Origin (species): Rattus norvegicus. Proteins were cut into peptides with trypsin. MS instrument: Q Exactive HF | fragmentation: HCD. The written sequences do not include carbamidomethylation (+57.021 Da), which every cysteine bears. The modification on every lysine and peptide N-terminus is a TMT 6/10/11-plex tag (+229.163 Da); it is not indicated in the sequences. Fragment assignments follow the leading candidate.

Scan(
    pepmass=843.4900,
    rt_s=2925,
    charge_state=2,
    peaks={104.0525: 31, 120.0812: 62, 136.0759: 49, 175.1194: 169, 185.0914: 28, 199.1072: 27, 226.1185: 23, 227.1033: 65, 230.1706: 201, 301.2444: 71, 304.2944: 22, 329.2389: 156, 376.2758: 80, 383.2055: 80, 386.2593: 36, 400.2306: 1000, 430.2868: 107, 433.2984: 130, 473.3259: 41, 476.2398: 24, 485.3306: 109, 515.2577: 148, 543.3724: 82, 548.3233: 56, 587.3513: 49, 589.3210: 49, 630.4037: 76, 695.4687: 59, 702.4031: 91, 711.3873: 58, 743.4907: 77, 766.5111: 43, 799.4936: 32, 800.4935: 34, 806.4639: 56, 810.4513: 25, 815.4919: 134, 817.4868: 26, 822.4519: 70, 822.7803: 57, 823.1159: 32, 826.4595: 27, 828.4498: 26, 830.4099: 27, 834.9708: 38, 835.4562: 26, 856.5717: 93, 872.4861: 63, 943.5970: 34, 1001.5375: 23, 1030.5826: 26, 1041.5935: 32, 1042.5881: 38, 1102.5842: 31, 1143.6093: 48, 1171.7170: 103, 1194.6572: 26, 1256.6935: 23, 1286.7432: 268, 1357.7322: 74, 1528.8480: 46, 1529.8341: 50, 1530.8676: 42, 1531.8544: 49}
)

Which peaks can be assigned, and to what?
y1 = 175.1194; y3 = 400.2306; y4 = 515.2577; y7 = 830.4099; y10 = 1143.6093; y11 = 1256.6935; y12 = 1357.7322; b1 = 329.2389; b2 = 430.2868; b3 = 543.3724; b4 = 630.4037; b5 = 743.4907; b6 = 856.5717; b7 = 943.5970; b9 = 1171.7170; b10 = 1286.7432; y3-NH3 = 383.2055; a1 = 301.2444; p-NH3 2+ = 834.9708; int(PQ) = 226.1185; whole tag = 230.1706

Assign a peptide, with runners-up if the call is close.
VTISLLSLDDPQR (confidence 99%)